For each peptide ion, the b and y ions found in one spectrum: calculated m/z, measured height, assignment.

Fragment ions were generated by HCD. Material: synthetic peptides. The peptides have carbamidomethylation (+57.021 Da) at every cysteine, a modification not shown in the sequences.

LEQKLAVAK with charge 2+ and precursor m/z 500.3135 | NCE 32
147.11 (100) y1
218.15 (52) y2
243.13 (36) b2
317.22 (15) y3
379.25 (16) y7^2
501.34 (18) y5
629.43 (24) y6
757.49 (29) y7
886.54 (19) y8

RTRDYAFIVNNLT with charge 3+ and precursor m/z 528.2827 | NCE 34
120.07 (18) y1
207.63 (1) b3^2
233.15 (3) y2
258.16 (1) b2
265.15 (10) b4^2
346.68 (1) b5^2
382.20 (4) b6^2
414.26 (1) b3
455.73 (33) b7^2
461.24 (1) y4
512.27 (68) b8^2
529.28 (8) b4
561.81 (40) b9^2
618.83 (88) b10^2
675.85 (100) b11^2
692.35 (1) b5
732.39 (2) b12^2
763.38 (1) b6
910.45 (1) b7
1023.54 (1) b8
1122.61 (1) b9
1236.65 (1) b10
1350.69 (1) b11

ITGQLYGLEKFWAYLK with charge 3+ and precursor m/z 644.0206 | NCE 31
147.11 (23) y1
215.14 (39) b2
260.20 (27) y2
400.22 (17) b4
423.26 (19) y3
478.27 (2) y7^2
494.30 (16) y4
599.34 (2) y9^2
627.85 (17) y10^2
680.38 (14) y5
709.38 (43) y11^2
733.39 (2) b7
765.92 (37) y12^2
827.45 (22) y6
829.95 (10) y13^2
858.46 (100) y14^2
908.99 (91) y15^2
955.54 (17) y7
1084.58 (22) y8
1197.67 (8) y9
1254.69 (49) y10
1417.75 (26) y11
1530.84 (6) y12

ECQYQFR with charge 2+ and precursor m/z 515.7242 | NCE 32
175.12 (27) y1
290.08 (11) b2
307.16 (1) y4^2
322.19 (57) y2
371.19 (1) y5^2
418.14 (2) b3
450.25 (62) y3
451.20 (3) y6^2
581.20 (1) b4
613.31 (100) y4
741.37 (83) y5
901.40 (5) y6

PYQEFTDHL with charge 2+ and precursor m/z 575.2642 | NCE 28
132.10 (1) y1
261.12 (72) b2
269.16 (31) y2
316.66 (1) y5^2
384.19 (12) y3
389.18 (40) b3
445.21 (4) y7^2
485.24 (22) y4
509.72 (34) b8^2
518.22 (24) b4
526.74 (10) y8^2
632.30 (39) y5
665.29 (7) b5
761.35 (59) y6
766.34 (2) b6
881.37 (25) b7
889.41 (100) y7
1018.43 (5) b8
1052.47 (83) y8

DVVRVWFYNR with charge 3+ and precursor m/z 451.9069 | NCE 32
175.12 (8) y1
215.10 (7) b2
226.62 (1) y3^2
235.64 (1) b4^2
289.16 (6) y2
300.15 (1) y4^2
314.17 (1) b3
378.21 (1) b6^2
451.75 (2) b7^2
452.23 (24) y3
470.27 (7) b4
520.77 (9) y7^2
569.34 (6) b5
570.31 (100) y8^2
590.30 (1) b9^2
599.29 (19) y4
619.84 (2) y9^2
755.42 (4) b6
785.37 (7) y5
884.44 (6) y6
902.49 (1) b7